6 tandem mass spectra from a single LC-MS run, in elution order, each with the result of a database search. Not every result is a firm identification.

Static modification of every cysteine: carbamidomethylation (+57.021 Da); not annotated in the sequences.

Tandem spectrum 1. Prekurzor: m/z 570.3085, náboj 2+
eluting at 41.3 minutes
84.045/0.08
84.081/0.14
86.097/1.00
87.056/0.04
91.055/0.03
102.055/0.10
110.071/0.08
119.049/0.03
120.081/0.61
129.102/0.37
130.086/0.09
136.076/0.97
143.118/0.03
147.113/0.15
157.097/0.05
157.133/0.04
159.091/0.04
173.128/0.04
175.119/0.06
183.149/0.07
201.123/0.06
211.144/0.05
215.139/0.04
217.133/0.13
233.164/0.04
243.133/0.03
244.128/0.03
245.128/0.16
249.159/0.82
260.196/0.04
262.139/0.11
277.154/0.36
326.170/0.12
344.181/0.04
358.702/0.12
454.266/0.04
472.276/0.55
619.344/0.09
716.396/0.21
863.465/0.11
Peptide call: YLFPFPLDK
Match confidence: good, 95%
Molecular formula: C59H82N10O13
Error: -3.4 ppm
Bond coverage: 6 of 8
Peak identities: imm. K-17 (84.081); imm. L/I (86.097); imm. F (120.081); y1-18 (129.102); y1-17 (130.086); imm. Y (136.076); y1 (147.113); int(PL-28) (183.149); int(PL) (211.144); int(FP-28) (217.133); y2-18 (244.128); int(FP) (245.128); a2 (249.159); y2 (262.139); b2 (277.154); int(PLD) (326.170); y6^2 (358.702); y4-18 (454.266); y4 (472.276); y5 (619.344); y6 (716.396); y7 (863.465)

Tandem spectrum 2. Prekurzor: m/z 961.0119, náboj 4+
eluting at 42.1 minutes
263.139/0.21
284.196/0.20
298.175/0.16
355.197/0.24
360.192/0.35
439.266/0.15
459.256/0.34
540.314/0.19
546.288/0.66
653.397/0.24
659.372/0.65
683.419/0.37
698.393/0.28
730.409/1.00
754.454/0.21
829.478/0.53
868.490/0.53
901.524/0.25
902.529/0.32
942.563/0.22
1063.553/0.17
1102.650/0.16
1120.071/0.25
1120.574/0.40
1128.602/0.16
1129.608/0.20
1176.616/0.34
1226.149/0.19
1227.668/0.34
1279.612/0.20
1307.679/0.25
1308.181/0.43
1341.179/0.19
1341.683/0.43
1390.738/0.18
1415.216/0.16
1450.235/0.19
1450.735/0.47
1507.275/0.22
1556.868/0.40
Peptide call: not identified

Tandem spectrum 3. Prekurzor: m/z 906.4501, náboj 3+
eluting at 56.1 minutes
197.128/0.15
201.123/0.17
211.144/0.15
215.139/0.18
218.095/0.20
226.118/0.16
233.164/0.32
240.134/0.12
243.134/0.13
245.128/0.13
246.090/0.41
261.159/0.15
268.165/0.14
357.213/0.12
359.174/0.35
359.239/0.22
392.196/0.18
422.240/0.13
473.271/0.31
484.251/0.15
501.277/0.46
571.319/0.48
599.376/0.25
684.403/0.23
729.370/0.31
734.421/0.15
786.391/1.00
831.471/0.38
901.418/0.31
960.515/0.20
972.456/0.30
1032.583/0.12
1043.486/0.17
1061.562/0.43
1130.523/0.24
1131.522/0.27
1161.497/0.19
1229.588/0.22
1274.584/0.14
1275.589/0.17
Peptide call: FIEENKDFYLEDITEFLPDALR
Match confidence: good, 90%
Molecular formula: C126H185N27O40
Error: +0.5 ppm
Bond coverage: 7 of 21
Peak identities: a2 (233.164); b2 (261.159); y3 (359.239); y5 (571.319); y6 (684.403); y7 (831.471); y8 (960.515); y9 (1061.562)

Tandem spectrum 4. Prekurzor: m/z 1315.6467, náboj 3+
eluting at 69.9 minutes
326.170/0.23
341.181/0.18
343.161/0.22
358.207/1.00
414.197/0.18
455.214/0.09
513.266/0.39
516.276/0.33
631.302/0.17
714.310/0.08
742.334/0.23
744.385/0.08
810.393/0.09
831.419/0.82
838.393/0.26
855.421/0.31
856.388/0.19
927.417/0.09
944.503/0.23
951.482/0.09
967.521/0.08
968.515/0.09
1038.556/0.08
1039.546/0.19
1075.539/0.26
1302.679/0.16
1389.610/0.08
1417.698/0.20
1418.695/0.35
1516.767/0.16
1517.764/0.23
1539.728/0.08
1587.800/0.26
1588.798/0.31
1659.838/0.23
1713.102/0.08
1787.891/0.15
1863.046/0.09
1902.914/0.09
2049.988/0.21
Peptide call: no confident match

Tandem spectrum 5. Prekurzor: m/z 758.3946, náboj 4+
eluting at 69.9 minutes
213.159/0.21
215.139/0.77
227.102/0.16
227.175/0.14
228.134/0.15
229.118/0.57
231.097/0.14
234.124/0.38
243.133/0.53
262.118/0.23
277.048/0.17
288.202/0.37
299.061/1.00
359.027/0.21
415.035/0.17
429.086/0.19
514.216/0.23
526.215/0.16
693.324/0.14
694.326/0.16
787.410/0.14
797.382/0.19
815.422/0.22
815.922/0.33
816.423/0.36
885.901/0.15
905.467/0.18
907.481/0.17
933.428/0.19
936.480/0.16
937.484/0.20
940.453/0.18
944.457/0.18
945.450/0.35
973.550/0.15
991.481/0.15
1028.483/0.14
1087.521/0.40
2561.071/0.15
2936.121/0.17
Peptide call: unknown

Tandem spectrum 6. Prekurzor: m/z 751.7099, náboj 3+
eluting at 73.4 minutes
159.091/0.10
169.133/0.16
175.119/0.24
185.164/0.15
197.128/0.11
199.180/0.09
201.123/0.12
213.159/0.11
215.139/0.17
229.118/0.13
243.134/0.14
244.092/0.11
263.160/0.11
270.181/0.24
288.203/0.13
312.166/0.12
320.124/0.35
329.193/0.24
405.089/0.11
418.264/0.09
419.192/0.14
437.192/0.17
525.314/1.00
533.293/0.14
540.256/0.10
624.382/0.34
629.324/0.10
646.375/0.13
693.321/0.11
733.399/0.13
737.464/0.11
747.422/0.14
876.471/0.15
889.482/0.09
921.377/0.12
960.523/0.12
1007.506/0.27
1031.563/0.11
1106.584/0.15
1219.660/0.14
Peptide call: not identified

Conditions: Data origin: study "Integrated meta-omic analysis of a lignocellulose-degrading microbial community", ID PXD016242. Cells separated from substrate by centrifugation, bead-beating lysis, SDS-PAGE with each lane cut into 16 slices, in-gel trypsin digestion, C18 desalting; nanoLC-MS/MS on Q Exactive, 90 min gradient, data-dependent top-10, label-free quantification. The sample: organism: SEM1b microbial consortium (Ruminiclostridium thermocellum, Coprothermobacter proteolyticus, Methanothermobacter thermautotrophicus and others); material: cells from culture; medium: spruce cellulose medium; time: 18 h. Cleavage enzyme: trypsin. MS2 spectra: HCD, acquired on Q Exactive.